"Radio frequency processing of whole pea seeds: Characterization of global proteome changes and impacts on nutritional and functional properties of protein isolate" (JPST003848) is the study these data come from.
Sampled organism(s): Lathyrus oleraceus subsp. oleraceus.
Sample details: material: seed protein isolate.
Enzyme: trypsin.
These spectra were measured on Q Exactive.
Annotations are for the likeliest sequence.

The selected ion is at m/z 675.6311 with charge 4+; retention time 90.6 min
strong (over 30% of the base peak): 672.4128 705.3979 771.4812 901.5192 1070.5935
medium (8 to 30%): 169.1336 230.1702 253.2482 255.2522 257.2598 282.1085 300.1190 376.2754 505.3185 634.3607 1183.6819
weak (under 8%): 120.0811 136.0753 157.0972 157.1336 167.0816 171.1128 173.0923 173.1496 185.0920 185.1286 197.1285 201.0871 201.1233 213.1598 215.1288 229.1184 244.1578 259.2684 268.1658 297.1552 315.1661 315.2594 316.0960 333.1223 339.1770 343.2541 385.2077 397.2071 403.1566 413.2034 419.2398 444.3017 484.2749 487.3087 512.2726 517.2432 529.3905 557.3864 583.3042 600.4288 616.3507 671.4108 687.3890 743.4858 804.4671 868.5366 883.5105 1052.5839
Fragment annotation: 157.0972 [internal-PS-CO], 157.1336 [internal-AL-CO], 167.0816 [internal-PS-H2O], 169.1336 [internal-VP-CO], 171.1128 [internal-VA], 173.0923 [internal-AE-CO], 185.0920 [internal-PS], 185.1286 [internal-AL], 197.1285 [internal-VP], 201.0871 [internal-AE], 201.1233 [internal-LS], 213.1598 [internal-LV], 229.1184 [internal-LD], 230.1702 [cleaved tag], 244.1578 [y2-H2O++], 268.1658 [internal-PVA], 282.1085 [internal-PSD-H2O], 297.1552 [internal-LSN-H2O], 300.1190 [internal-PSD], 315.1661 [internal-LSN], 315.2594 [a1+], 333.1223 [internal-SNM], 343.2541 [b1+], 376.2754 [y1+], 397.2071 [internal-PVAE], 413.2034 [internal-PSDL], 444.3017 [b2+], 487.3087 [y2-H2O+], 505.3185 [y2+], 512.2726 [internal-PSDLV], 529.3905 [a3+], 557.3864 [b3+], 583.3042 [internal-PSDLVA], 616.3507 [y3-H2O+], 634.3607 [y3+], 672.4128 [b4+], 687.3890 [y4-H2O+], 705.3979 [y4+], 743.4858 [a5+], 771.4812 [b5+], 804.4671 [y5+], 868.5366 [b6+], 883.5105 [y6-H2O+], 901.5192 [y6+], 1052.5839 [b8-H2O+], 1070.5935 [b8+], 1183.6819 [b9+]
Plausible peptides:
#1 (tmt)-ITLDVPSDLVALSNMPVAEEK(tmt) [very high]
Mods: a TMT 6/10/11-plex tag on the N-terminus and a TMT 6/10/11-plex tag on K21
Theoretical neutral mass: 2698.4869 Da
Backbone bonds with an ion: 14 of 20
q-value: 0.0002
Protein match: Aminopeptidase (KIW84_051242, A0A9D4WJM1)
Location: 212-232
Protein's organism: Pisum sativum
Precursor neutral mass: 2698.495 Da
Residues whose order the peaks leave open: S7-D8, V10-M15